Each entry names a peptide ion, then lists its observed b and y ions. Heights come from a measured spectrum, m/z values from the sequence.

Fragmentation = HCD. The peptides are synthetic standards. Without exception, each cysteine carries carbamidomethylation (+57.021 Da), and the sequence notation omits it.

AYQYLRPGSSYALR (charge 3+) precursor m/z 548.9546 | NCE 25
175.12 10 y1
180.12 1 y3 2+
235.11 138 b2
261.66 5 y4 2+
288.20 3 y2
305.17 3 y5 2+
348.69 2 y6 2+
359.24 16 y3
363.17 65 b3
398.21 22 b6 2+
425.72 37 y8 2+
475.25 1 b8 2+
503.78 92 y9 2+
522.30 11 y4
526.23 12 b4
560.32 216 y10 2+
562.28 1 b10 2+
609.34 8 y5
639.31 4 b5
641.85 776 y11 2+
643.81 1 b11 2+
696.37 5 y6
705.88 999 y12 2+
753.39 5 y7
787.41 31 y13 2+
795.41 8 b6
850.44 50 y8
1123.55 1 b10

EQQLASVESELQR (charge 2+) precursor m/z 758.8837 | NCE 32
175.12 154 y1
258.11 210 b2
303.18 77 y2
386.17 228 b3
416.26 130 y3
499.25 78 b4
545.30 61 y4
570.29 39 b5
632.34 309 y5
657.32 11 b6
761.38 499 y6
860.45 301 y7
947.48 999 y8
1018.52 951 y9
1131.60 384 y10
1259.66 199 y11

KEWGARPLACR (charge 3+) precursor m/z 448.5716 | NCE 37
175.12 222 y1
258.14 33 b2
308.67 46 y5 2+
335.15 33 y2
386.72 22 y6 2+
406.19 75 y3
422.23 28 y7 2+
450.75 317 y8 2+
501.25 5 b4
519.27 58 y4
543.78 999 y9 2+
572.28 19 b5
608.31 770 y10 2+
616.32 542 y5

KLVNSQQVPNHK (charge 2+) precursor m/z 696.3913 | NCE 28
284.17 225 y2
341.25 187 b3
495.27 999 y4
623.34 203 b11 2+
632.34 315 y11 2+
897.52 781 b8
1051.53 161 y9
1108.61 155 b10